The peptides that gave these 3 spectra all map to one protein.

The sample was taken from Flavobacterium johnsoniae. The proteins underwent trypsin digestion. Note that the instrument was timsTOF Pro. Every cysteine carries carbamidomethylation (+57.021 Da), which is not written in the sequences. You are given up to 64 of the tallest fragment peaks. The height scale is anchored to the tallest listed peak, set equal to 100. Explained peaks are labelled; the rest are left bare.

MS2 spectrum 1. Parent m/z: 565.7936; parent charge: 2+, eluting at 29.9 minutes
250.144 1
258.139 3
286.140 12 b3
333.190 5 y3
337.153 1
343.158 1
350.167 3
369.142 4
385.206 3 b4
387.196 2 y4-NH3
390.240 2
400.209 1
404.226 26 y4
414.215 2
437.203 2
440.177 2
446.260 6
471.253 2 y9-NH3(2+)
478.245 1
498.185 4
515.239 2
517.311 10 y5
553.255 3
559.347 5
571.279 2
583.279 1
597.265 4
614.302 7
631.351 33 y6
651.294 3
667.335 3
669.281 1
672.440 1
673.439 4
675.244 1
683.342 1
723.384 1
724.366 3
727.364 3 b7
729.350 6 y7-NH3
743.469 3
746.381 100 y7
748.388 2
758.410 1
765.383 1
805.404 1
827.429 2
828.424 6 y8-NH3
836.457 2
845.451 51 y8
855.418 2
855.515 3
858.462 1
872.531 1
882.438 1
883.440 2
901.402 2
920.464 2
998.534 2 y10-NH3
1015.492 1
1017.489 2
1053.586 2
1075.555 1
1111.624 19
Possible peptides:
* DGLVDNIATGR (firm, 99%)

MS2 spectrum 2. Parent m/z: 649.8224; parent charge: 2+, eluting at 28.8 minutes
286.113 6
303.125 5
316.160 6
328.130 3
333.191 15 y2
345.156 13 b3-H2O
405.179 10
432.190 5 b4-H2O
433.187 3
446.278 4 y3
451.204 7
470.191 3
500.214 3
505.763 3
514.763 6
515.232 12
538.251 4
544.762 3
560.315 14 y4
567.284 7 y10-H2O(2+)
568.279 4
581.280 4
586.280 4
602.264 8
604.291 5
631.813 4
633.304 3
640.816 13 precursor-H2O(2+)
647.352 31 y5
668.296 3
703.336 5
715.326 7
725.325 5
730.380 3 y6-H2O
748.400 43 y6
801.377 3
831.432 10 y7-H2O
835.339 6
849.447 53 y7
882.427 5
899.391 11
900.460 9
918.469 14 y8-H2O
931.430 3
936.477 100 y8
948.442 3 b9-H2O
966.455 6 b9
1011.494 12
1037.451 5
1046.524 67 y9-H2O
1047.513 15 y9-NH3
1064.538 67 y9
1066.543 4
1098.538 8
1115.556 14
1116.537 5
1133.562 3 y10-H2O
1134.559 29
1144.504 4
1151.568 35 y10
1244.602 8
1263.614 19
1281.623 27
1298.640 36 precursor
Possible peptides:
* FSQSTTSNLWK (firm, 99%)

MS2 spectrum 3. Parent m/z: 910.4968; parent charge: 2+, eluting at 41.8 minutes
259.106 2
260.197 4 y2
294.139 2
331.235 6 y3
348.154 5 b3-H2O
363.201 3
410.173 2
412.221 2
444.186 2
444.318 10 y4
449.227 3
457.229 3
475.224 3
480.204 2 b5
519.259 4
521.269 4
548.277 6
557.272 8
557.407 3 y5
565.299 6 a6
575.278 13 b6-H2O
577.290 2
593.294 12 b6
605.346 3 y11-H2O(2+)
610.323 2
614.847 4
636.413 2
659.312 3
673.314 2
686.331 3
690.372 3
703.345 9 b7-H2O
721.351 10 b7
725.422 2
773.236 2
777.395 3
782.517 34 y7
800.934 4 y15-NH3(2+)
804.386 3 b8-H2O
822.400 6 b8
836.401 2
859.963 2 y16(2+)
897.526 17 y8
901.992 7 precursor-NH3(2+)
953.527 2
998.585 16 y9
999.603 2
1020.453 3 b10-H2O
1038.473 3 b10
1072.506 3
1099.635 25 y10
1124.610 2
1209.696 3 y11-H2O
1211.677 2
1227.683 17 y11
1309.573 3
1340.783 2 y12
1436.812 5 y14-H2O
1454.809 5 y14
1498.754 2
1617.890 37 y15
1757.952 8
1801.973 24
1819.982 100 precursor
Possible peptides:
* TTYGGLQTTDPQLLALK (firm, 99%)

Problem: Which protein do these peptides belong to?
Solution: Iron complex outermembrane recepter protein (SAMN05444388_113106, A0A1M5UDH3).

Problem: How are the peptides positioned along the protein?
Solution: DGLVDNIATGR (278-288), FSQSTTSNLWK (472-482), TTYGGLQTTDPQLLALK (537-553).

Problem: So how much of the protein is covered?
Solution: That is 39 of 848 residues, so 5%.